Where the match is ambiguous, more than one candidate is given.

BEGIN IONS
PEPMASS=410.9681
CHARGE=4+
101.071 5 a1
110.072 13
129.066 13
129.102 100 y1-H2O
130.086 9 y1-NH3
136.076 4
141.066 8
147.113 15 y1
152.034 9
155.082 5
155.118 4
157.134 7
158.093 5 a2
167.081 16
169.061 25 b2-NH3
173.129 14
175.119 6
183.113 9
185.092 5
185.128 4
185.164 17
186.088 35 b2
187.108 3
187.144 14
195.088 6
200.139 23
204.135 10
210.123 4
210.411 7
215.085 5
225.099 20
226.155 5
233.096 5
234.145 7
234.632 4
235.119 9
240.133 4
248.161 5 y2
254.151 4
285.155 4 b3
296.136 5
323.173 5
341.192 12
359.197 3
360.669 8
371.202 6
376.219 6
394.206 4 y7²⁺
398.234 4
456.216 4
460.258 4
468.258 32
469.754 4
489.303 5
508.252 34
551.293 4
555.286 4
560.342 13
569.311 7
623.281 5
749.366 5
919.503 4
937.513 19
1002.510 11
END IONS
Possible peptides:
1. QGVEIVVESTGFFTK 0.90
Molecular formula: C75H117N17O24
Calculated monoisotopic mass: 1639.8457 Da
Error: -1.5 ppm
Taxon: Bacillus subtilis
Order taken from the database: Q1-G2, E4-E8, S9-F13

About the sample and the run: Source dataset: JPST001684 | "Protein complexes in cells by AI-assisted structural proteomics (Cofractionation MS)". The biological material was derived from Bacillus subtilis subsp. subtilis str. 168. The study maps protein–protein interactions in Bacillus subtilis by combining in-cell crosslinking MS, co-fractionation MS and AlphaFold-Multimer structure prediction. In this co-fractionation dataset, lysates of cells crosslinked in vivo with DSSO and of untreated cells (three replicates each) were separated by size exclusion chromatography and fractions analysed by label-free LC-MS/MS to compare co-elution profiles. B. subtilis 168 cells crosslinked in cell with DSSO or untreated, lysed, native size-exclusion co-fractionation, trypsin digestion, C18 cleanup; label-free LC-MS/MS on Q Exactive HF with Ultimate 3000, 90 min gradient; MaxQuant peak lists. Sample conditions: strain: 168. Protein cleavage by trypsin.